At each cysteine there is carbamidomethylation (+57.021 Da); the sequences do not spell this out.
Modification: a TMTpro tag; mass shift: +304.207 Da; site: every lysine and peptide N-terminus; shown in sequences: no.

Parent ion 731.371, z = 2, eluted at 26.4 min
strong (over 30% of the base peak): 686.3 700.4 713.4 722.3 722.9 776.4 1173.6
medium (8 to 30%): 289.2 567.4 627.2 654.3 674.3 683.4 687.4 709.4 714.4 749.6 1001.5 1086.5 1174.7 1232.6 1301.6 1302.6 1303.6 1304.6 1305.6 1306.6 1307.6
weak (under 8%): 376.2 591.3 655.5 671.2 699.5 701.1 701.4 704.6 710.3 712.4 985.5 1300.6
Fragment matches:
m/z 289.2: y2
m/z 686.3: y7
m/z 985.5: y10
m/z 1086.5: y11
m/z 376.2: b1
m/z 591.3: b3
m/z 776.4: b5
m/z 1001.5: b8
m/z 1173.6: b10
m/z 722.3: parent-H2O 2+
m/z 687.4: y7 isotope
m/z 1174.7: b10 isotope
Peptide candidates:
1. ATNGQPGAGDNR [0.99]
Modifications: only the fixed ones | Elemental formula: C52[13C]7H97N19[15N]2O22 | Intensity explained: 38% | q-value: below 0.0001 | Organism: Streptomyces formicae | Precursor neutral mass: 1460.727 Da

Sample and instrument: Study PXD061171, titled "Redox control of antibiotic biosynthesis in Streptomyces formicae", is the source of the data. Sample origin: Streptomyces formicae. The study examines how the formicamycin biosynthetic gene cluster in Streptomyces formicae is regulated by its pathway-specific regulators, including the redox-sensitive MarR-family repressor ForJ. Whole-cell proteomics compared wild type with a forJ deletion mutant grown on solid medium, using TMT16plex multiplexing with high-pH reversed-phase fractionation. Recorded for this sample: material: whole-cell biomass; medium: SFM agar; time: 5 days growth. Peptides were produced with trypsin as the protease. Precursors were fragmented using CID; instrument: Orbitrap Eclipse. Fragments were measured at unit resolution, so match them within 0.5 m/z.